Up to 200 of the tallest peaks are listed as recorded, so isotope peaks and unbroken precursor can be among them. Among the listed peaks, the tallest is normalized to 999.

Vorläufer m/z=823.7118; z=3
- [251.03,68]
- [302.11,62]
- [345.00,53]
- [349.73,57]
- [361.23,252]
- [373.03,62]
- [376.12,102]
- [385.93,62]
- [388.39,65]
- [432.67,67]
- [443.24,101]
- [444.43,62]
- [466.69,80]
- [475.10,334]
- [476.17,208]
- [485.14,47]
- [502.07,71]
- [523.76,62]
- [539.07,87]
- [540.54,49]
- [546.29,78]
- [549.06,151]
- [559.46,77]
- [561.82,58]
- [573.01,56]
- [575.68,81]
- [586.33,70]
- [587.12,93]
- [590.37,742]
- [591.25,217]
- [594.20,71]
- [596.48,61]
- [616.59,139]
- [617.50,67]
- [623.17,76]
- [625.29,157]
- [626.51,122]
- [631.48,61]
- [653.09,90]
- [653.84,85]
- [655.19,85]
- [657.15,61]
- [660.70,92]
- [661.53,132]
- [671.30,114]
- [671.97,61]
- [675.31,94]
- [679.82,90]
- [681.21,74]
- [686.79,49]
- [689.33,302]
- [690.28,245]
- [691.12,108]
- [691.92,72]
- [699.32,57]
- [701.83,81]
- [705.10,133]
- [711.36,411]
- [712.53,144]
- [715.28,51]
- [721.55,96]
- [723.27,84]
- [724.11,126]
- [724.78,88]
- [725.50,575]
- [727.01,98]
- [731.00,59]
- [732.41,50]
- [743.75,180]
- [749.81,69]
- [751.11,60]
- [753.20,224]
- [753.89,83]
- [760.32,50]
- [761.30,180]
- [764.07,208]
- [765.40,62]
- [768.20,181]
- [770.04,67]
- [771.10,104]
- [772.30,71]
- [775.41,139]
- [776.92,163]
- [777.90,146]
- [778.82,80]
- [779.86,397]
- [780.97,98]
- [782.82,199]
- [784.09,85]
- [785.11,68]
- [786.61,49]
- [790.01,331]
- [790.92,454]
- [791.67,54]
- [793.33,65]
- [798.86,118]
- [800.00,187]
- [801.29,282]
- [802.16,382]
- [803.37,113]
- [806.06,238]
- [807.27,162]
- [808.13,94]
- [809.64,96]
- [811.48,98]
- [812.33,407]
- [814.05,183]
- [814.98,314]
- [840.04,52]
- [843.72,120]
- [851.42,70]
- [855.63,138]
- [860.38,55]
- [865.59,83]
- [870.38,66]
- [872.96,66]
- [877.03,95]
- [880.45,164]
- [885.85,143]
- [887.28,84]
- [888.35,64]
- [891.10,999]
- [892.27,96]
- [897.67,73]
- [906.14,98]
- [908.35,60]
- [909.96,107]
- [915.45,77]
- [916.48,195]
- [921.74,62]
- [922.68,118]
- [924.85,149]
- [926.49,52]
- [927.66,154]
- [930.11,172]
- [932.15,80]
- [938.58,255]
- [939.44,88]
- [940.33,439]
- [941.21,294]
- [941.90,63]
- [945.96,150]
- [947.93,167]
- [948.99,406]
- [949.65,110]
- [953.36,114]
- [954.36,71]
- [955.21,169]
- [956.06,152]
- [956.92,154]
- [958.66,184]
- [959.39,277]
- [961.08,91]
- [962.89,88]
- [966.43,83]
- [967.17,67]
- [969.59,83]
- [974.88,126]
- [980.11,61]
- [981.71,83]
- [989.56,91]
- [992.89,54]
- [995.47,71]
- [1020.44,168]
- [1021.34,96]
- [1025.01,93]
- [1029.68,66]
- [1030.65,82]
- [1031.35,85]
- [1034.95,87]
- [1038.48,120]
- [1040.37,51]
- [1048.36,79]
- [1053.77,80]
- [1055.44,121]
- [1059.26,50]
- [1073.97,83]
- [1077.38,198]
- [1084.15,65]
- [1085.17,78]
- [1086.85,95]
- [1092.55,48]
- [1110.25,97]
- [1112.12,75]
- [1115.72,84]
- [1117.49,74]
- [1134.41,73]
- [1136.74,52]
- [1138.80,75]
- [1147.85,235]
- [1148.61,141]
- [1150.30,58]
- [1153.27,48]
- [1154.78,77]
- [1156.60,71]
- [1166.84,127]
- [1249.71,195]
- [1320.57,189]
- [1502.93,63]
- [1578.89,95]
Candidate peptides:
1) [TMT6plex]-TLNFNEEGDAEEAMVDNWR (0.99)
Calculated mass: 2468.1117 Da; Error: +0.8 ppm; Intensity explained: 20%; Bonds covered: 9 of 18; From protein: Carbonic anhydrase 2 (Ca2, P00920); Residues: 227-245; Organism: Mus musculus; Neutral mass: 2468.114 Da
Peak labels: 361.23: y2, 475.10: y3, 590.37: y4, 591.25: y4 isotope, 625.29: b9 2+, 671.30: y5-H2O, 689.33: y5, 725.50: b11 2+, 761.30: y13 2+, 790.01: b12 2+, 891.10: b14 2+, 940.33: b15 2+, 1020.44: y8, 1021.34: y8 isotope, 1249.71: b9, 1320.57: b10

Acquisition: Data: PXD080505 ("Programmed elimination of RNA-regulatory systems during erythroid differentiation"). Species listed for the study: Homo sapiens and Mus musculus. The sample: material: sorted blood reticulocytes; method: TMT multiplexed, SPS-MS3 with FAIMS; fraction: BPRP fraction 07. The peptides result from digestion with trypsin. Dissociation method: CID. Expect fragment mass errors of up to 0.5 m/z.